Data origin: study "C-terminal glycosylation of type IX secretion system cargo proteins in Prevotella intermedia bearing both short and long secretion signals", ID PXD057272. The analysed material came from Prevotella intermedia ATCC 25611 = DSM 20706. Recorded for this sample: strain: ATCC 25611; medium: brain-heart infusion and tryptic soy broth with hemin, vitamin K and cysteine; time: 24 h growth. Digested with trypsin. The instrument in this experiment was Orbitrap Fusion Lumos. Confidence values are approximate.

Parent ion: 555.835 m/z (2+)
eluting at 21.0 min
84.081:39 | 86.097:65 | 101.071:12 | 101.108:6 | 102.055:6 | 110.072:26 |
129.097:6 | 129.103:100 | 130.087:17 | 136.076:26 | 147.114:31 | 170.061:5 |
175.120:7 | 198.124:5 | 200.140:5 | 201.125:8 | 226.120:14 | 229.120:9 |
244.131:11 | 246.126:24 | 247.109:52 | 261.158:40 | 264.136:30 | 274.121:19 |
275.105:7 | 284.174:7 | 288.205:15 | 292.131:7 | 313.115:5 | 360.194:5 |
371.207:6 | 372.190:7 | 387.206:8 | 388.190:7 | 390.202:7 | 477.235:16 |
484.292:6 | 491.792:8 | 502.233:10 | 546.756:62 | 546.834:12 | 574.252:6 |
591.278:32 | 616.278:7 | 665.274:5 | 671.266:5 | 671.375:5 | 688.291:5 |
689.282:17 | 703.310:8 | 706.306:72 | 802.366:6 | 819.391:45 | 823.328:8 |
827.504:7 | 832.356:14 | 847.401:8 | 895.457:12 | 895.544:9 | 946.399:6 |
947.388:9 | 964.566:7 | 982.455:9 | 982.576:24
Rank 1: KSGQLILSHK 90%
Elemental formula: C49H87N15O14
Calculated mass: 1109.6557 Da
Intensity explained: 36%
Backbone bonds with an ion: 6 of 9
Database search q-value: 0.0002
Measured neutral mass: 1109.655 Da
Cleavage: one end was not made by the enzyme
Order not shown by the fragments: G3-I6
Peak assignments:
84.081:39 immonium K-NH3 | 86.097:65 immonium L/I | 101.071:12 immonium Q | 101.108:6 a1 | 102.055:6 ? | 110.072:26 immonium H |
129.097:6 ? | 129.103:100 y1-H2O | 130.087:17 y1-NH3 | 136.076:26 ? | 147.114:31 y1 | 170.061:5 ? |
175.120:7 ? | 198.124:5 b2-H2O | 200.140:5 ? | 201.125:8 ? | 226.120:14 ? | 229.120:9 ? |
244.131:11 ? | 246.126:24 ? | 247.109:52 ? | 261.158:40 ? | 264.136:30 ? | 274.121:19 ? |
275.105:7 ? | 284.174:7 y2 | 288.205:15 ? | 292.131:7 ? | 313.115:5 ? | 360.194:5 ? |
371.207:6 y3 | 372.190:7 ? | 387.206:8 ? | 388.190:7 ? | 390.202:7 ? | 477.235:16 ? |
484.292:6 y4 | 491.792:8 y9++ | 502.233:10 ? | 546.756:62 ? | 546.834:12 parent-H2O++ | 574.252:6 ? |
591.278:32 ? | 616.278:7 ? | 665.274:5 ? | 671.266:5 ? | 671.375:5 ? | 688.291:5 ? |
689.282:17 ? | 703.310:8 ? | 706.306:72 ? | 802.366:6 ? | 819.391:45 ? | 823.328:8 ? |
827.504:7 b8 | 832.356:14 ? | 847.401:8 ? | 895.457:12 ? | 895.544:9 y8 | 946.399:6 ? |
947.388:9 ? | 964.566:7 b9 | 982.455:9 ? | 982.576:24 y9